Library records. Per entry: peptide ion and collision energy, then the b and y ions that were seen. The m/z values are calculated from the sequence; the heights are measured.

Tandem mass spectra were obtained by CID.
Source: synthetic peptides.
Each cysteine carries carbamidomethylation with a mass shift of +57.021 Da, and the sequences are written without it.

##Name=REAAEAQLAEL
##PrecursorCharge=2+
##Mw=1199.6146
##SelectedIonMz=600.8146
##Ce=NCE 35
|| mz || Int. || annotation ||
|| 261.14 || 0.050 || y2 ||
|| 314.66 || 0.030 || b6++ ||
|| 332.18 || 0.030 || y3 ||
|| 428.23 || 0.050 || b4 ||
|| 435.23 || 0.110 || b8++ ||
|| 445.27 || 0.050 || y4 ||
|| 470.75 || 0.300 || b9++ ||
|| 535.27 || 1.000 || b10++ ||
|| 557.27 || 0.070 || b5 ||
|| 573.32 || 0.050 || y5 ||
|| 628.30 || 0.040 || b6 ||
|| 644.36 || 0.020 || y6 ||
|| 756.36 || 0.130 || b7 ||
|| 773.40 || 0.020 || y7 ||
|| 869.45 || 0.160 || b8 ||
|| 940.48 || 0.260 || b9 ||
|| 1069.53 || 0.040 || b10 ||

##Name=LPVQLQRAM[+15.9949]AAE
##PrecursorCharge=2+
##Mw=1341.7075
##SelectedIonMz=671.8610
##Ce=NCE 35
|| mz || Int. || annotation ||
|| 211.14 || 0.067 || b2 ||
|| 219.10 || 0.089 || y2 ||
|| 290.13 || 0.111 || y3 ||
|| 310.21 || 0.089 || b3 ||
|| 418.26 || 0.022 || b7++ ||
|| 437.17 || 0.089 || y4 ||
|| 438.27 || 0.244 || b4 ||
|| 453.23 || 0.044 || y8++ ||
|| 508.21 || 0.133 || y5 ||
|| 517.26 || 0.111 || y9++ ||
|| 527.30 || 0.711 || b9++ ||
|| 551.36 || 0.244 || b5 ||
|| 562.82 || 0.822 || b10++ ||
|| 566.79 || 0.422 || y10++ ||
|| 598.33 || 1.000 || b11++ ||
|| 615.32 || 0.778 || y11++ ||
|| 664.31 || 0.267 || y6 ||
|| 679.41 || 0.089 || b6 ||
|| 792.37 || 0.533 || y7 ||
|| 835.51 || 0.355 || b7 ||
|| 905.45 || 0.822 || y8 ||
|| 906.55 || 0.667 || b8 ||
|| 1033.51 || 0.311 || y9 ||
|| 1053.59 || 0.267 || b9 ||
|| 1124.62 || 0.133 || b10 ||
|| 1132.58 || 0.200 || y10 ||
|| 1195.66 || 0.044 || b11 ||

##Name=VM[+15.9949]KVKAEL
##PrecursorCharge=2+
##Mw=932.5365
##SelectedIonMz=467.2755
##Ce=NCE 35
|| mz || Int. || annotation ||
|| 247.11 || 0.180 || b2 ||
|| 261.14 || 0.020 || y2 ||
|| 332.18 || 0.030 || y3 ||
|| 337.21 || 0.020 || b6++ ||
|| 344.22 || 0.090 || y6++ ||
|| 375.21 || 0.090 || b3 ||
|| 401.73 || 0.860 || b7++ ||
|| 417.74 || 0.780 || y7++ ||
|| 460.28 || 0.150 || y4 ||
|| 474.27 || 0.090 || b4 ||
|| 559.34 || 0.360 || y5 ||
|| 602.37 || 0.080 || b5 ||
|| 673.41 || 0.090 || b6 ||
|| 687.44 || 1.000 || y6 ||
|| 802.45 || 0.090 || b7 ||
|| 834.48 || 0.050 || y7 ||

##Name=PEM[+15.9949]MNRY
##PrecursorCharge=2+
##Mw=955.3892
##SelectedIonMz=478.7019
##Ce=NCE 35
|| mz || Int. || annotation ||
|| 182.08 || 0.060 || y1 ||
|| 227.10 || 0.470 || b2 ||
|| 338.18 || 0.080 || y2 ||
|| 365.65 || 0.090 || y5++ ||
|| 374.14 || 0.200 || b3 ||
|| 388.16 || 0.300 || b6++ ||
|| 430.18 || 0.030 || y6++ ||
|| 452.23 || 0.210 || y3 ||
|| 505.18 || 0.040 || b4 ||
|| 583.27 || 0.300 || y4 ||
|| 619.22 || 0.020 || b5 ||
|| 730.30 || 1.000 || y5 ||
|| 775.32 || 0.030 || b6 ||
|| 859.34 || 0.290 || y6 ||

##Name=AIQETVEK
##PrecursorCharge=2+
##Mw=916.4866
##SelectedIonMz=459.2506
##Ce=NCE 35
|| mz || Int. || annotation ||
|| 147.11 || 0.030 || y1 ||
|| 185.13 || 0.260 || b2 ||
|| 276.16 || 0.040 || y2 ||
|| 313.19 || 0.110 || b3 ||
|| 367.19 || 0.620 || y6++ ||
|| 375.22 || 0.030 || y3 ||
|| 423.73 || 0.070 || y7++ ||
|| 442.23 || 0.060 || b4 ||
|| 476.27 || 0.060 || y4 ||
|| 543.28 || 0.020 || b5 ||
|| 605.31 || 0.290 || y5 ||
|| 642.35 || 0.020 || b6 ||
|| 733.37 || 1.000 || y6 ||
|| 771.39 || 0.060 || b7 ||

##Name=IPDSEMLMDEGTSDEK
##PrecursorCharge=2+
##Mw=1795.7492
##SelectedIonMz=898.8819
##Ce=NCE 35
|| mz || Int. || annotation ||
|| 276.16 || 0.050 || y2 ||
|| 326.17 || 0.020 || b3 ||
|| 391.18 || 0.030 || y3 ||
|| 413.20 || 0.020 || b4 ||
|| 478.21 || 0.090 || y4 ||
|| 506.20 || 0.090 || y9++ ||
|| 542.25 || 0.160 || b5 ||
|| 562.74 || 0.010 || y10++ ||
|| 579.26 || 0.060 || y5 ||
|| 636.28 || 0.300 || y6 ||
|| 673.29 || 0.300 || b6 ||
|| 736.30 || 0.030 || y13++ ||
|| 765.33 || 0.470 || y7 ||
|| 786.37 || 0.240 || b7 ||
|| 842.34 || 0.920 || y15++ ||
|| 880.35 || 0.720 || y8 ||
|| 917.41 || 0.100 || b8 ||
|| 1011.39 || 1.000 || y9 ||
|| 1032.44 || 0.330 || b9 ||
|| 1124.48 || 0.650 || y10 ||
|| 1161.48 || 0.130 || b10 ||
|| 1218.50 || 0.030 || b11 ||
|| 1255.52 || 0.540 || y11 ||
|| 1319.55 || 0.040 || b12 ||
|| 1384.56 || 0.120 || y12 ||
|| 1406.58 || 0.020 || b13 ||
|| 1471.59 || 0.190 || y13 ||
|| 1521.61 || 0.240 || b14 ||
|| 1586.62 || 0.190 || y14 ||
|| 1650.65 || 0.060 || b15 ||
|| 1683.67 || 0.050 || y15 ||

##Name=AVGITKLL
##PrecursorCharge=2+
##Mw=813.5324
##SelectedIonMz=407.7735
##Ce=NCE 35
|| mz || Int. || annotation ||
|| 132.10 || 0.087 || y1 ||
|| 171.11 || 0.826 || b2 ||
|| 228.13 || 0.130 || b3 ||
|| 245.19 || 0.087 || y2 ||
|| 322.72 || 0.043 || y6++ ||
|| 341.22 || 0.370 || b4 ||
|| 342.23 || 0.130 || b7++ ||
|| 372.25 || 0.087 || y7++ ||
|| 373.28 || 0.109 || y3 ||
|| 442.27 || 0.065 || b5 ||
|| 474.33 || 0.957 || y4 ||
|| 570.36 || 0.109 || b6 ||
|| 587.41 || 0.130 || y5 ||
|| 644.43 || 1.000 || y6 ||
|| 683.45 || 0.435 || b7 ||

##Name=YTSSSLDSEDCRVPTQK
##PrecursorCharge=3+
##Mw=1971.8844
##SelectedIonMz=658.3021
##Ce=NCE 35
|| mz || Int. || annotation ||
|| 237.14 || 0.050 || y4++ ||
|| 265.12 || 0.070 || b2 ||
|| 444.74 || 0.050 || y7++ ||
|| 610.29 || 0.050 || y10++ ||
|| 667.80 || 0.040 || y11++ ||
|| 724.35 || 0.080 || y12++ ||
|| 728.44 || 0.030 || y6 ||
|| 767.86 || 0.090 || y13++ ||
|| 811.38 || 0.110 || y14++ ||
|| 854.89 || 1.000 || y15++ ||
|| 888.47 || 0.010 || y7 ||
|| 905.42 || 0.110 || y16++ ||

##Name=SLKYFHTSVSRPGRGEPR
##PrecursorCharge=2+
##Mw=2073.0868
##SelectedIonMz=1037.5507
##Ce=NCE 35
|| mz || Int. || annotation ||
|| 458.24 || 0.118 || y4 ||
|| 639.35 || 0.059 || b5 ||
|| 768.41 || 0.235 || y7 ||
|| 776.41 || 0.177 || b6 ||
|| 808.94 || 0.118 || b14++ ||
|| 837.45 || 0.059 || b15++ ||
|| 877.46 || 0.118 || b7 ||
|| 901.97 || 1.000 || b16++ ||
|| 937.49 || 0.294 || y16++ ||
|| 950.49 || 0.529 || b17++ ||
|| 994.03 || 0.118 || y17++ ||
|| 1011.54 || 0.529 || y9 ||
|| 1063.56 || 0.059 || b9 ||
|| 1150.59 || 0.059 || b10 ||
|| 1306.69 || 0.353 || b11 ||
|| 1460.76 || 0.059 || b13 ||
|| 1616.87 || 0.118 || b14 ||
|| 1673.89 || 0.235 || b15 ||
|| 1802.93 || 0.294 || b16 ||